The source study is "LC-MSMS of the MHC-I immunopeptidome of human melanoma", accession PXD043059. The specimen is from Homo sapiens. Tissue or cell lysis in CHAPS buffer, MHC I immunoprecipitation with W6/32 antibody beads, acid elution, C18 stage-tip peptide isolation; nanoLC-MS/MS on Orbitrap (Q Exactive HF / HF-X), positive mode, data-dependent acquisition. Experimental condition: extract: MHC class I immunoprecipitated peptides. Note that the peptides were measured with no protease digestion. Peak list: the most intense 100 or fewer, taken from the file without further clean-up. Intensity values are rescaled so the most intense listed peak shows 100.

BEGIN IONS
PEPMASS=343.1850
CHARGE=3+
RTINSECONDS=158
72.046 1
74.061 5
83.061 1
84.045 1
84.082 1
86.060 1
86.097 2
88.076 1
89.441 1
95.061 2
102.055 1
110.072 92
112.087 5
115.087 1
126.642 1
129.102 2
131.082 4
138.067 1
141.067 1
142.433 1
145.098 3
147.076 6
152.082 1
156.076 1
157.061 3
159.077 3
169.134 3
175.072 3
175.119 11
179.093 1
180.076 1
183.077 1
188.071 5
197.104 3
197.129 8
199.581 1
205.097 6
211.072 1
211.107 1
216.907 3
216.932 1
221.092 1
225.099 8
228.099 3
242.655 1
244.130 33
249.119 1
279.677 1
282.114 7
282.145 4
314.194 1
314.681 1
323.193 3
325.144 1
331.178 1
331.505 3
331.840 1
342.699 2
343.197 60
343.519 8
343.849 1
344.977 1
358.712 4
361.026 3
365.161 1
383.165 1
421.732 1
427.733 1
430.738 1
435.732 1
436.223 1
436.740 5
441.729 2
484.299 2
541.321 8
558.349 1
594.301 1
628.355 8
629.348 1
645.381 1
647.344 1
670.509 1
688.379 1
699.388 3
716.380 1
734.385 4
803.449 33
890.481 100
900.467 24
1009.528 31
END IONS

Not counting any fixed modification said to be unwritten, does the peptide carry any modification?
Modifications to report: none.

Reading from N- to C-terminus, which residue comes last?
R, that is, arginine.

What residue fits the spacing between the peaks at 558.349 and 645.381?
The gap amounts to 87.032; the matching residue is serine (S) at residue mass 87.032.

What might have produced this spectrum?
HSSASGGIRR
Confidence: confident

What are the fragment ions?
890.481 y9
110.072 immonium H
803.449 y8
175.119 y1
628.355 y6-17
225.099 b2
541.321 y5-17
147.076 int(SS-28)
436.740 y9-18^2
112.087 immonium R-17
358.712 y7^2
131.082 int(SA-28)
323.193 y6^2
699.388 y7-17
159.077 int(SA)
197.104 a2
175.072 int(SS)
157.061 int(SS-18)
86.097 immonium L/I
484.299 y4-17
645.381 y6
558.349 y5
314.194 y2-17
279.677 y5^2
314.681 y6-17^2
383.165 b4
242.655 y4-17^2
365.161 b4-18
141.067 int(SA-18)